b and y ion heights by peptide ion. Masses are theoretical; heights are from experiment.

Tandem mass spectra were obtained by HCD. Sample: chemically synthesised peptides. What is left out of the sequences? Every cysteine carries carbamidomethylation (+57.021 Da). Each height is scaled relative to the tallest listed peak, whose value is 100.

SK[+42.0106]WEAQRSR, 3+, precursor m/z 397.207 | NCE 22
258.145 11.0 <b2>
309.178 4.0 <y5(2+)>
373.699 7.0 <y6(2+)>
466.738 100.0 <y7(2+)>
551.791 7.0 <y8(2+)>

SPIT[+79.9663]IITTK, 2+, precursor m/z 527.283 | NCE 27
147.113 20.0 <y1>
185.092 26.0 <b2>
248.160 13.0 <y2>
298.176 11.0 <b3>
349.208 30.0 <y3>
462.292 26.0 <y4>
483.767 100.0 <y8(2+)>
575.376 17.0 <y5>
592.274 10.0 <b5>
756.390 20.0 <y6>
869.474 17.0 <y7>

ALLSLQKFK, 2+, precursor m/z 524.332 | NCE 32
147.113 10.0 <y1>
185.128 76.0 <b2>
294.181 12.0 <y2>
298.213 10.0 <b3>
332.213 3.0 <y5(2+)>
375.729 10.0 <y6(2+)>
385.245 5.0 <b4>
422.276 15.0 <y3>
432.271 49.0 <y7(2+)>
488.813 15.0 <y8(2+)>
550.335 16.0 <y4>
626.387 1.0 <b6>
663.419 25.0 <y5>
750.451 100.0 <y6>
863.535 84.0 <y7>
901.551 3.0 <b8>
976.619 2.0 <y8>

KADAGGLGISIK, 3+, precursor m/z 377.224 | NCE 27
147.113 23.0 <y1>
222.116 3.0 <b5(2+)>
230.660 2.0 <y4(2+)>
250.627 2.0 <b6(2+)>
260.197 10.0 <y2>
315.166 3.0 <b3>
315.713 2.0 <y6(2+)>
347.229 44.0 <y3>
386.203 7.0 <b4>
443.225 8.0 <b5>
460.313 11.0 <y4>
492.280 1.0 <b11(2+)>
500.246 81.0 <b6>
517.334 100.0 <y5>
613.330 8.0 <b7>
630.419 5.0 <y6>
670.352 10.0 <b8>
687.440 3.0 <y7>

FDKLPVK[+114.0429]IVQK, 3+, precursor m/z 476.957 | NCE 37
147.113 33.0 <y1>
263.103 18.0 <b2>
275.171 29.0 <y2>
301.171 8.0 <b5(2+)>
374.240 49.0 <y3>
391.198 32.0 <b3>
463.295 19.0 <y7(2+)>
471.774 3.0 <b7(2+)>
487.324 42.0 <y4>
504.282 100.0 <b4>
519.837 1.0 <y8(2+)>
528.316 1.0 <b8(2+)>
583.885 1.0 <y9(2+)>
601.334 13.0 <b5>
700.403 12.0 <b6>
729.462 32.0 <y5>
828.530 8.0 <y6>
925.583 34.0 <y7>
942.541 4.0 <b7>
1038.667 5.0 <y8>
1055.625 1.0 <b8>